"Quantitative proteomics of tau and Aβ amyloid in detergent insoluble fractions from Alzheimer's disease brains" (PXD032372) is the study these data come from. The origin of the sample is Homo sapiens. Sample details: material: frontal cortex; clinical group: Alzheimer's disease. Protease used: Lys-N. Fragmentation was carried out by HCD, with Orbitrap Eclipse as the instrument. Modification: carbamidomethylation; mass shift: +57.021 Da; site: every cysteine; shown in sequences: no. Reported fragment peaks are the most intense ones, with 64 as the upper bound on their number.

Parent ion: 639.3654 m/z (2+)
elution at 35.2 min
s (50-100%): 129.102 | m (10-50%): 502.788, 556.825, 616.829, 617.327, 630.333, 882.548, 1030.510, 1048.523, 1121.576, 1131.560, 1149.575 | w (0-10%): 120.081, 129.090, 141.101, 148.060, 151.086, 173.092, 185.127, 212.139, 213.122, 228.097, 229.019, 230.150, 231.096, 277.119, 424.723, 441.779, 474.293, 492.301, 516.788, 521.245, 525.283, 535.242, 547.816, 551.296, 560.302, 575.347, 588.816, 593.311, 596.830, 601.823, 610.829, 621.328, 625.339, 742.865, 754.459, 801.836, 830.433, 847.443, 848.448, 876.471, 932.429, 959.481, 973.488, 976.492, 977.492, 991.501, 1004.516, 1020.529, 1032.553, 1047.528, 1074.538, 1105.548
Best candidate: KAVRDALKTEF (very likely)
Modifications: none
Monoisotopic mass: 1276.7139 Da
Mass error: +1.8 ppm
Matched intensity: 13%
Source protein: ATP synthase F(1) complex subunit epsilon, mitochondrial (ATP5F1E, P56381)
Precursor neutral mass: 1276.716 Da
What each peak is: 754.459 (b7); 882.548 (b8); 441.779 (b8 2+); 492.301 (b9 2+); 556.825 (b10 2+); 277.119 (y2-H2O); 547.816 (b10-H2O 2+); 120.081 (imm(F))